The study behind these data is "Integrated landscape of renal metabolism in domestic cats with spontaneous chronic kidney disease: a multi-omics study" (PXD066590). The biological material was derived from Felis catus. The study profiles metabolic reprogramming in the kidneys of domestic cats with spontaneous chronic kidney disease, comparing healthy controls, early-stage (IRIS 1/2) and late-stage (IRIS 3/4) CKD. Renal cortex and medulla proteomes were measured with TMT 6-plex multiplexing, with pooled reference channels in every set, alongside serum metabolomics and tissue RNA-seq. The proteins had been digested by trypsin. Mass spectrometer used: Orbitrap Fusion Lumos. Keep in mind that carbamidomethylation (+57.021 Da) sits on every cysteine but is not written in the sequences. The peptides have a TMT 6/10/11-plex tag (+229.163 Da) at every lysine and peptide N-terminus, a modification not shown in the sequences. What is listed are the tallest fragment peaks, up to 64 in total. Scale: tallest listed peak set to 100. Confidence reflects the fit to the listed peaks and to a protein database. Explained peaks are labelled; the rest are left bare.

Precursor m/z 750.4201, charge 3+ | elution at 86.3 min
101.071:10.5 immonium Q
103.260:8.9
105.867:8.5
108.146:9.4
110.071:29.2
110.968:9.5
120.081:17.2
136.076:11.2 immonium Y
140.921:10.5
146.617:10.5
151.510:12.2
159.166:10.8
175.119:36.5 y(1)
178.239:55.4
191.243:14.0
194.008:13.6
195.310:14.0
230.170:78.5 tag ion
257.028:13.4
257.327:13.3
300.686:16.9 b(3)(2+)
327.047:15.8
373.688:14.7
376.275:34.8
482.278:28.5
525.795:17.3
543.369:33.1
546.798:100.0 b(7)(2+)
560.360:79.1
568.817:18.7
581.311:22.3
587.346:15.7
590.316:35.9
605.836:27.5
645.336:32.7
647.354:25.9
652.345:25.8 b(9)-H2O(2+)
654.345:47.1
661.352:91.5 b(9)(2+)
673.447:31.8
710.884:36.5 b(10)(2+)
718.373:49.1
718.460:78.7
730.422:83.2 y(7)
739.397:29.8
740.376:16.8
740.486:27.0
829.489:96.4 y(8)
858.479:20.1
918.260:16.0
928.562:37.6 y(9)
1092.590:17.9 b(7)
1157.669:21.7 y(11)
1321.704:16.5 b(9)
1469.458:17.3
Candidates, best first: {"VRDTYLDTQVVGQTGVIR": "good, 90%"}
Elemental formula: C95[13C]4H166N27[15N]O31
Theoretical neutral mass: 2248.2378 Da
Share of listed intensity explained: 41%
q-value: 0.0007
Stretches of unproven order: V1-D3, T4-D7, T8-Q9, G12-I17